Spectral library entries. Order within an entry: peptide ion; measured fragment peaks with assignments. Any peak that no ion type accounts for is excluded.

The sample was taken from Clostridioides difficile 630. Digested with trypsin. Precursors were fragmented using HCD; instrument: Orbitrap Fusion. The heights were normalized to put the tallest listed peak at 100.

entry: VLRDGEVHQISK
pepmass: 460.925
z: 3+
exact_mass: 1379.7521
| m/z (Th) | abundance | label |
| ----- | ----- | ----- |
| 147.113 | 27 | y1 |
| 185.165 | 25 | a2 |
| 213.160 | 11 | b2 |
| 234.145 | 23 | y2 |
| 306.676 | 23 | y5++ |
| 453.746 | 22 | b8++ |
| 458.260 | 19 | y4-NH3 |
| 475.289 | 11 | y4 |
| 517.775 | 44 | b9++ |
| 541.313 | 12 | b5 |
| 612.344 | 14 | y5 |
| 642.358 | 32 | a6 |
| 670.352 | 100 | b6 |
| 769.418 | 65 | b7 |
| 906.478 | 31 | b8 |
END
Match confidence: 0.99